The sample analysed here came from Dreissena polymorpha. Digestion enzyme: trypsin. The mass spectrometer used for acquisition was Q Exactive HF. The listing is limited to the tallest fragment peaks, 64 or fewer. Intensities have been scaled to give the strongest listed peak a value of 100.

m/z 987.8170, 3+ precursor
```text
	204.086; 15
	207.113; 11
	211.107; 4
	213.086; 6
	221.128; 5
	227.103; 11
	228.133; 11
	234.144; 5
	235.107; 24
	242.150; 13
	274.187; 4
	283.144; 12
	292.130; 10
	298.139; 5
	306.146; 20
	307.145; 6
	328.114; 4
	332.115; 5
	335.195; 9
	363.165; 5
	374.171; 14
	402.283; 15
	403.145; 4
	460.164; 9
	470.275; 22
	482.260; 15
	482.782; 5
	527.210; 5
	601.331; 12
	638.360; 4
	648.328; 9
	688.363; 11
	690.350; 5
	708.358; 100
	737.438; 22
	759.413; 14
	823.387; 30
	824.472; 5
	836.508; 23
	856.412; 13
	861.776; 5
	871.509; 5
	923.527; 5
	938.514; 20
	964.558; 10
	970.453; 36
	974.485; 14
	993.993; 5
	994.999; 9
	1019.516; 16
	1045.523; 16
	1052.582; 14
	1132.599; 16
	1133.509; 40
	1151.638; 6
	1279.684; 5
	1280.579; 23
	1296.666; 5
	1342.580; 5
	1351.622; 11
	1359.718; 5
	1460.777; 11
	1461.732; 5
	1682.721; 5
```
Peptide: EVSPPFKPAVVQTDDAFYFDPEFTSK
Confidence: 90%
Calculated monoisotopic mass: 2960.4120 Da
Precursor error: +5.8 ppm
Matched intensity: 44%
Backbone bonds with an ion: 12 of 25
Protein match: Ribosomal protein S6 kinase (DPMN_046043, A0A9D4I1X2)
Protein positions: 331-356
Species: Dreissena polymorpha
Measured neutral mass: 2960.429 Da
Assignments: 211.107: b2-H2O, 234.144: y2, 298.139: b3-H2O, 335.195: y3, 374.171: internal PEF, 403.145: internal TDDA, 460.164: internal QTDD, 470.275: internal PPFK, 482.260: y4, 690.350: y6-H2O, 708.358: y6, 823.387: y7, 970.453: y8, 1052.582: b10, 1133.509: y9, 1151.638: b11, 1279.684: b12, 1280.579: y10, 1351.622: y11, 1682.721: y14